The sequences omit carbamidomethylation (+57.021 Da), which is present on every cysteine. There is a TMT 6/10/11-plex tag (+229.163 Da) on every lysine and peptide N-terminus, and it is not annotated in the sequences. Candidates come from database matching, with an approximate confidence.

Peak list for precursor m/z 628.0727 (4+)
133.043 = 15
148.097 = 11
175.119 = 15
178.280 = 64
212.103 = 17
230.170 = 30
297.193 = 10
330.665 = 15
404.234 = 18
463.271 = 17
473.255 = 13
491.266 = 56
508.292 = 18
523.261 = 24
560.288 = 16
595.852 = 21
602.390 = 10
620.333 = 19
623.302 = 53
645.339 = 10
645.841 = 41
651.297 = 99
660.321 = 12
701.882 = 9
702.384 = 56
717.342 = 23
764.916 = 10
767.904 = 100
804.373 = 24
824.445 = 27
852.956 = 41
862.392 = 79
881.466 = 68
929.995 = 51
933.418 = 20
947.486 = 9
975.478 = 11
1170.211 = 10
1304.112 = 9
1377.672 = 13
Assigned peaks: 133.043 (imm C(cam)), 175.119 (y1), 212.103 (int PGG), 230.170 (cleaved tag), 330.665 (y5 2+), 404.234 (b2), 463.271 (a3), 473.255 (b3-H2O), 491.266 (b3), 523.261 (y4), 602.390 (int MLK), 620.333 (y15 3+), 623.302 (a4), 645.841 (y9 2+), 651.297 (b4), 660.321 (y5), 702.384 (y10 2+), 717.342 (y6), 767.904 (y11 2+), 804.373 (y7), 824.445 (y12 2+), 852.956 (y13 2+), 862.392 (b7), 881.466 (y14 2+), 929.995 (y15 2+), 933.418 (y8), 947.486 (a8), 975.478 (b8)
Suggested sequence: SSSCPGGIMLKESGHGYQR
Posterior probability: 99%
Other contenders: n/a
Elemental formula: C100[13C]8H175N29[15N]2O33S2
Share of listed intensity explained: 83%
Cleavages seen: 15 of 18
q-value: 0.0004
Cleavage: one end was not made by the enzyme
Residues the ladder does not order: S1-S2, G16-Q18

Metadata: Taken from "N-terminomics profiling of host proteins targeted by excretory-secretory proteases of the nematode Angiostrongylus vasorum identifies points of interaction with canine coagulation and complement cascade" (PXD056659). The study covers Canis lupus familiaris and Angiostrongylus vasorum. Sample conditions: material: serum; health: healthy; tmt channels: Angiostrongylus vasorum ESP-treated and PBS control, 5 dogs each; extract: post-polymer N-terminal peptides (TAILS). Peptides were produced with trypsin as the protease. Acquisition: HCD on Orbitrap Fusion Lumos.